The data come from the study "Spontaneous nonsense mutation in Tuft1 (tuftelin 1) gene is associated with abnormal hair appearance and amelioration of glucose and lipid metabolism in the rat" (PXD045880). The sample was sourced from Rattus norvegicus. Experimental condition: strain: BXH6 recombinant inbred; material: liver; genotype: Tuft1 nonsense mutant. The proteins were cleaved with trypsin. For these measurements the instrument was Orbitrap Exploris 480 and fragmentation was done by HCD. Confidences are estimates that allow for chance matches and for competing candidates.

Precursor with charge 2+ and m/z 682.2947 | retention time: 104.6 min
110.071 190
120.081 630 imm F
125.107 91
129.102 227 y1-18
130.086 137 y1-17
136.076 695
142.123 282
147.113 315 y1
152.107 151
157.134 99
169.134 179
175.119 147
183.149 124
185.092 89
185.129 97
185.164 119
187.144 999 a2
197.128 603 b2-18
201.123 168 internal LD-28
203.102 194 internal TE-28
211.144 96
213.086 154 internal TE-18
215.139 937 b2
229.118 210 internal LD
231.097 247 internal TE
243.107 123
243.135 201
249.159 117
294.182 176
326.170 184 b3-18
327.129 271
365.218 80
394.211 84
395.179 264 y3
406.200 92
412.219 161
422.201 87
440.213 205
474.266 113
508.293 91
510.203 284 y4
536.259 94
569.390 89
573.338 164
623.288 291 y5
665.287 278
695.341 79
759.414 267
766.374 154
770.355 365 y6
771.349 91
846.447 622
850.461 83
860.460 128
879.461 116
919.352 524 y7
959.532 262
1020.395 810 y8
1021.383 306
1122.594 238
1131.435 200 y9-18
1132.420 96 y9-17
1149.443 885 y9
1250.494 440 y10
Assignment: LTETC(+45.99)FLDC(+45.99)VK
How sure: secure
Runners-up: none
Elemental formula: C57H94N12O18S4
Calculated monoisotopic mass: 1362.5692 Da
Matched intensity: 56%
Bonds covered: 9 of 10
Source protein: Mitochondrial import inner membrane translocase subunit Tim9 (Timm9, Q9WV97)
Taxon: Rattus norvegicus
Measured neutral mass: 1362.575 Da
Residues whose order the peaks leave open: C9-V10
Another precursor seems to contribute: ELYLSWVVEAR, charge 2, m/z 682.87; its peaks: 175.119: y1, 243.135: b2, 406.200: b3, 474.266: y4, 573.338: y5, 759.414: y6, 846.447: y7, 959.532: y8, 1122.594: y9